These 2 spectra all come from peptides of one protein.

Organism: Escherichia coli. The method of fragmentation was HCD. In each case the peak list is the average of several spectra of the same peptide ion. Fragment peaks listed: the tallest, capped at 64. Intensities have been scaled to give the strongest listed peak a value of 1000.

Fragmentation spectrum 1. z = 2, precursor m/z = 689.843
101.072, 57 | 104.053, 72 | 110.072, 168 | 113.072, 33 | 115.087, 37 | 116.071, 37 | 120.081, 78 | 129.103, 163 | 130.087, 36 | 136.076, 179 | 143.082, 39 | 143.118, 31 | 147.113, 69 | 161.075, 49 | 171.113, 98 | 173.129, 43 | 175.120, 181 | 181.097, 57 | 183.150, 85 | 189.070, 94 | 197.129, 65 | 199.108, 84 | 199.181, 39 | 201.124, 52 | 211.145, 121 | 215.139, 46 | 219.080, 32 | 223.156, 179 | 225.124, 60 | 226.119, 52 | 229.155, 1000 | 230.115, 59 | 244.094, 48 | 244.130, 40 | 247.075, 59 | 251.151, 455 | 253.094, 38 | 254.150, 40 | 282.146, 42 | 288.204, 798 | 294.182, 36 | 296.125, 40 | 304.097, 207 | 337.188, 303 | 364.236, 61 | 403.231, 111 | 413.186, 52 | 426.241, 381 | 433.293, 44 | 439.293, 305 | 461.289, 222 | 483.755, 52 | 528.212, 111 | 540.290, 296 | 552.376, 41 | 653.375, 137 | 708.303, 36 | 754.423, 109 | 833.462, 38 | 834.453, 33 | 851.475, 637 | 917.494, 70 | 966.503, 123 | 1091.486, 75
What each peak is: 104.053 [immonium M], 110.072 [immonium H], 143.118 [internal LG-CO], 161.075 [internal GM-CO], 171.113 [internal LG], 175.120 [y1], 181.097 [internal PT-H2O], 189.070 [internal GM], 197.129 [a2], 199.108 [internal PT], 215.139 [internal TI], 219.080 [internal MD-CO], 223.156 [internal IH-CO], 225.124 [b2], 247.075 [internal MD], 251.151 [internal IH], 253.094 [internal HD], 254.150 [a3], 282.146 [b3], 288.204 [y2], 304.097 [internal GMD], 403.231 [y3], 413.186 [b4], 426.241 [y7^2], 483.755 [y8^2], 528.212 [b5], 540.290 [y4], 653.375 [y5], 708.303 [b7-H2O], 754.423 [y6], 833.462 [y7-H2O], 834.453 [y7-NH3], 851.475 [y7], 966.503 [y8], 1091.486 [b10]
Peptide call: E(-18.01)LGMDPTIHDIR
Est. probability: 99%
Next best: none

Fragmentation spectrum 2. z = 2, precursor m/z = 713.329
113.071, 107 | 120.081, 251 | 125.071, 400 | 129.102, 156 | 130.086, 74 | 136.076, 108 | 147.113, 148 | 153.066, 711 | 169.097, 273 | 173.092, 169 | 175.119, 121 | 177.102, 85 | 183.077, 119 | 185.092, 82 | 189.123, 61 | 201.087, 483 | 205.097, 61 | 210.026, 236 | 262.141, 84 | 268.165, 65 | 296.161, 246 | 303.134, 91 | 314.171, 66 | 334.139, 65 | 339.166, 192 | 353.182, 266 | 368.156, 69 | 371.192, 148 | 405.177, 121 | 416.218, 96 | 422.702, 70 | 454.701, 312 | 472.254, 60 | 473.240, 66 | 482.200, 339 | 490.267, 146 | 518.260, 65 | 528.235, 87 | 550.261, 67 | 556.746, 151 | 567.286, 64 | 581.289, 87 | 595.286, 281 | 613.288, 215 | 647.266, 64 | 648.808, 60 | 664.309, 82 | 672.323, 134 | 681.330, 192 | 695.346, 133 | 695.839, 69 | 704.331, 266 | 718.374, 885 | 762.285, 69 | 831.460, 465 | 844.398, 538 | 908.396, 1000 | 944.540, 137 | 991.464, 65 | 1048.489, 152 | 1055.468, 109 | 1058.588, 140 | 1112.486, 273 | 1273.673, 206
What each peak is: 120.081 [immonium F], 129.102 [y1-H2O], 130.086 [y1-NH3], 147.113 [y1], 173.092 [a2], 183.077 [b2-H2O], 201.087 [b2], 262.141 [y2], 296.161 [b3-H2O], 314.171 [b3], 353.182 [b4-H2O], 371.192 [b4], 422.702 [y7-CH4SO^2], 454.701 [y7^2], 490.267 [a5], 518.260 [b5], 528.235 [y8^2], 556.746 [y9^2], 581.289 [y10-CH4SO^2], 613.288 [y10^2], 647.266 [internal PM(+15.99)C(+57.02)NK], 648.808 [y11^2], 664.309 [y5], 681.330 [p-CH4SO^2], 762.285 [internal PM(+15.99)C(+57.02)NKD], 844.398 [y7-CH4SO], 908.396 [y7], 991.464 [y8-CH4SO], 1048.489 [y9-CH4SO], 1055.468 [y8], 1112.486 [y9]
Peptide call: EALGFPM(+15.99)C(+57.02)NKDK
Est. probability: 99%
Next best: none

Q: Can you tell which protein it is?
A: Glycine--tRNA ligase alpha subunit (glyQ, P00960).

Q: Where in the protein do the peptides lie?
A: ELGMDPTIHDIR (104-115), EALGFPMCNKDK (292-303).

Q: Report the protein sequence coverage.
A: Out of 303 residues, 24; that is 8%.